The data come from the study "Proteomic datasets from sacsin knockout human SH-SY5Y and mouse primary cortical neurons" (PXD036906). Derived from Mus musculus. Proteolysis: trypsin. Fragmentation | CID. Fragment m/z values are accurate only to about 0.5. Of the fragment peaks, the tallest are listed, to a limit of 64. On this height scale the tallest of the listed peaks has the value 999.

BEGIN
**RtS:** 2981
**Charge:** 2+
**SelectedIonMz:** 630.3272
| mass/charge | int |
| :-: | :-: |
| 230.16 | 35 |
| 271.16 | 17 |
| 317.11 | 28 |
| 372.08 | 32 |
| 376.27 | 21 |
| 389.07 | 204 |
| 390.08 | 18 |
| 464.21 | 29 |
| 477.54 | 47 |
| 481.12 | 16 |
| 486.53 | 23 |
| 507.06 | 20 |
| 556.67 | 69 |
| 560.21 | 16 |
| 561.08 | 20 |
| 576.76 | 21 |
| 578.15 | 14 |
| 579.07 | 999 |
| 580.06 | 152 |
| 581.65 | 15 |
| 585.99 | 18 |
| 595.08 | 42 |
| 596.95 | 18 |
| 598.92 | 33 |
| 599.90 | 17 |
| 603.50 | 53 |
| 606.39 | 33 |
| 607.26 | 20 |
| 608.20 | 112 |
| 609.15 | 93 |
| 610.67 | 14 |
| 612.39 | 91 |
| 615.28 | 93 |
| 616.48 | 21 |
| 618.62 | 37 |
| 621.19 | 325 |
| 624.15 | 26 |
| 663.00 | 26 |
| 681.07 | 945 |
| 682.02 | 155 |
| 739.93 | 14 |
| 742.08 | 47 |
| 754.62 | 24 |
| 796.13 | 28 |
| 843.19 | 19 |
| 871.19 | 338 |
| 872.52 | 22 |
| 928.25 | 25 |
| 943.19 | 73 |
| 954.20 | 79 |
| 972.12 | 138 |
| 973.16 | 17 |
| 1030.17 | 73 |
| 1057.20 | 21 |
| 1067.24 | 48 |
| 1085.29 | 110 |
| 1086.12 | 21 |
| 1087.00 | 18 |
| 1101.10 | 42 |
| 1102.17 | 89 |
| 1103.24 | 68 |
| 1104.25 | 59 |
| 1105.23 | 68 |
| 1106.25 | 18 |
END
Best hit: (tmt)-SFDYETLR (confidence 99%)
Modified residues: a TMT 6/10/11-plex tag on the N-terminus | Chemical formula: C54[13C]4H87N12[15N]O18 | Theoretical neutral mass: 1258.6397 Da | Precursor mass error: +0.2 ppm | Matched intensity: 70% | Protein: Protocadherin-8 (Pcdh8, Q7TSK3) | Protein positions: 566-573 | Order taken from the database: none
Assigned peaks: 389.07 -> y3 +TLR, 681.07 -> y5 +YE, 796.13 -> y6 +D, 943.19 -> y7 +F, 317.11 -> b1 +(tmt)-S, 579.07 -> b3 +FD, 742.08 -> b4 +Y, 871.19 -> b5 +E, 972.12 -> b6 +T, 1085.29 -> b7 +L, 372.08 -> y3-NH3, 561.08 -> b3-H2O, 954.20 -> b6-H2O, 1067.24 -> b7-H2O, 621.19 -> precursor-H2O²⁺, 390.08 -> y3+i, 580.06 -> b3+i, 682.02 -> y5+i, 973.16 -> b6+i, 1086.12 -> b7+i